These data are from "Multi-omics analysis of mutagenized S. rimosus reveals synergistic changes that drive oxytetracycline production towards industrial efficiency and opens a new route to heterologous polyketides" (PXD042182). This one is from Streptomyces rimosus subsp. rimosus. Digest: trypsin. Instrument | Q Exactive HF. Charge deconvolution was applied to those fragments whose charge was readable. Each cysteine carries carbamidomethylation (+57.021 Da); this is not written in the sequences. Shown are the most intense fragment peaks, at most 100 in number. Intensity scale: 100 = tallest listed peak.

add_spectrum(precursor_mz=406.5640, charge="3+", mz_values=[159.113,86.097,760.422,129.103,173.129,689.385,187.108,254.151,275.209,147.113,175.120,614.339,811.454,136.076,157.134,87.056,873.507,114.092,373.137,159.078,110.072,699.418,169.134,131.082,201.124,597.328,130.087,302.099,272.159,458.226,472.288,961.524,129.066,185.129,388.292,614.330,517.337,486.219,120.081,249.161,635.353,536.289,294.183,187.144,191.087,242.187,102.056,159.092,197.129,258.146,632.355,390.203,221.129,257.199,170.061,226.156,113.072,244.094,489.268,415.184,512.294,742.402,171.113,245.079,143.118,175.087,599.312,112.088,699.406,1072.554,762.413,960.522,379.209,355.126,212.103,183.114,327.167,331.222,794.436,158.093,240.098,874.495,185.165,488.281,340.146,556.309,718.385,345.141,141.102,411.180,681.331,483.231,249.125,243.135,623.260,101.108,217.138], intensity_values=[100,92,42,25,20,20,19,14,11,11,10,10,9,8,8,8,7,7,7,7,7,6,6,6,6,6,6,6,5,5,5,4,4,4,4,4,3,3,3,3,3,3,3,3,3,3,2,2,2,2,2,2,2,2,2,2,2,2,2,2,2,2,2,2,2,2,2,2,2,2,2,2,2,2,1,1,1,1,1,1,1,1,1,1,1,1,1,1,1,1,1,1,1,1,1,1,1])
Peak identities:
86.097 → imm L/I
101.108 → imm K
102.056 → imm E
129.066 → int AG
129.103 → y(1)-H2O
130.087 → y(1)-NH3
131.082 → int AS-CO
143.118 → int VA-CO
147.113 → y(1)
157.134 → int IA-CO
159.078 → int AS
159.113 → a(2)
171.113 → int VA
173.129 → int SI-CO
183.114 → int SI-H2O
185.129 → int IA
187.108 → b(2)
201.124 → int SI
242.187 → int IK
243.135 → int EI
244.094 → int AGD
245.079 → int DE
257.199 → y(2)-H2O
258.146 → b(3)
275.209 → y(2)
302.099 → int GDE
327.167 → b(4)-H2O
373.137 → int AGDE
388.292 → y(3)
415.184 → int GDEI
517.337 → y(4)
536.289 → b(11)^2+
689.385 → y(6)
760.422 → y(7)
873.507 → y(8)
Shortlist:
1. SVASIAGDEIKK (confidence 99%)
Modifications: none | Monoisotopic mass: 1216.6663 Da | Precursor error: +3.2 ppm | From protein: Succinate-semialdehyde dehydrogenase (NADP(+)) 1 (gabD1, A0ABY3YVQ3) | Position in protein: 219-230 | Precursor neutral mass: 1216.670 Da | Residues the ladder does not order: S1-V2, G7-D8